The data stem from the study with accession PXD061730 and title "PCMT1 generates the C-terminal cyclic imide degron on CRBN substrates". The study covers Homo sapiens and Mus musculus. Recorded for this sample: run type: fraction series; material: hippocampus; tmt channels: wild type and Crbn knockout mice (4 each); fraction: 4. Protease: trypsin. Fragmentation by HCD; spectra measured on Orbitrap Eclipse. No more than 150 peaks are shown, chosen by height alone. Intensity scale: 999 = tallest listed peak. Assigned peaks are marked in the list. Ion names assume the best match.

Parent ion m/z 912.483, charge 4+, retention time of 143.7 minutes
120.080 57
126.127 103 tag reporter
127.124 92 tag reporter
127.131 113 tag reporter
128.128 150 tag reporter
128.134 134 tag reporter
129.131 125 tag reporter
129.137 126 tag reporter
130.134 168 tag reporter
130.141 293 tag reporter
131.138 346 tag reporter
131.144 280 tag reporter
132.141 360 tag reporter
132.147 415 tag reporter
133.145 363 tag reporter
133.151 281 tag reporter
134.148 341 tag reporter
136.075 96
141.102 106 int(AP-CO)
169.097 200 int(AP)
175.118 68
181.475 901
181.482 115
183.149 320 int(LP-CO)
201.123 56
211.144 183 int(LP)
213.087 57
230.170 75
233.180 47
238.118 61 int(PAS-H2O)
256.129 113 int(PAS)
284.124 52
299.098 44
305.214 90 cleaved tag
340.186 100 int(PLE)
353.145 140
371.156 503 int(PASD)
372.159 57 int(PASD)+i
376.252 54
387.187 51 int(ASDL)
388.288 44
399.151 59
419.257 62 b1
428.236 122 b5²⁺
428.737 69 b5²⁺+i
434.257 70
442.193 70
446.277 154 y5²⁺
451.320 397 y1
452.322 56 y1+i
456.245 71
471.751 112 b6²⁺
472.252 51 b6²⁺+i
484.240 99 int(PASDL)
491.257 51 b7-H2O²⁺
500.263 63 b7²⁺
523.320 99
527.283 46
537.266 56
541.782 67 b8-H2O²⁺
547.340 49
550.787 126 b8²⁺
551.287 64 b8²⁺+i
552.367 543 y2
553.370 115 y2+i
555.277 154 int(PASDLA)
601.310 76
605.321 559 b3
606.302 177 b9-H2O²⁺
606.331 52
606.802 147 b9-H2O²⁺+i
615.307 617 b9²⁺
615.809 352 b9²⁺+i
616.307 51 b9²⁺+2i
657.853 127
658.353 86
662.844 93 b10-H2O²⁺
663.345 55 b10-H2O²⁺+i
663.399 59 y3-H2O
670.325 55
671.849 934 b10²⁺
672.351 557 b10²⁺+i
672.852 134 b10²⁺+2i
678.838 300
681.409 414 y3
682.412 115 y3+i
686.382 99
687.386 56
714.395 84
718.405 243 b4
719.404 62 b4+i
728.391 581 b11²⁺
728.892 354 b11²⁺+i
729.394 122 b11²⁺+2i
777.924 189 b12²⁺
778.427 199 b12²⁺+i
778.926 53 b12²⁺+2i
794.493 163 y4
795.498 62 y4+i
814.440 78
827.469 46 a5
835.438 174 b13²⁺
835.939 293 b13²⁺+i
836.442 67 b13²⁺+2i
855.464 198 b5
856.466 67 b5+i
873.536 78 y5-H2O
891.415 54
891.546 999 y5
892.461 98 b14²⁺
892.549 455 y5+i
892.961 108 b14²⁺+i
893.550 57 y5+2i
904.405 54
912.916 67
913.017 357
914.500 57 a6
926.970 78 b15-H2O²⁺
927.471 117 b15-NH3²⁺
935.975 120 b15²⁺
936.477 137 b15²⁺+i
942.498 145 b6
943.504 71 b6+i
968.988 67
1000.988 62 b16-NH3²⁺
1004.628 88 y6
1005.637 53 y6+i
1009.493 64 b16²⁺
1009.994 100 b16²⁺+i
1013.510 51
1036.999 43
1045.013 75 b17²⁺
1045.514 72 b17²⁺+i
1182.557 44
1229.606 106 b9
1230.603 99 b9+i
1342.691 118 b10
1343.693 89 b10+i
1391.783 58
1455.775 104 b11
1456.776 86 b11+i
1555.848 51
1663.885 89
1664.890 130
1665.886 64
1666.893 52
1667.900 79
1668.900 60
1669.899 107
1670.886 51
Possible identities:
1) [+304.2071]-NADLHSGTELIVDNSM[+15.9949]APASDLALPLETK[+304.2071] (prob. 0.99)
Mods: a TMTpro tag on the N-terminus, oxidation on M16 and a TMTpro tag on K29
Elemental formula: C145[13C]14H262N36[15N]4O54S
Monoisotopic mass: 3645.9057 Da
Matched intensity: 79%
Precursor neutral mass: 3645.903 Da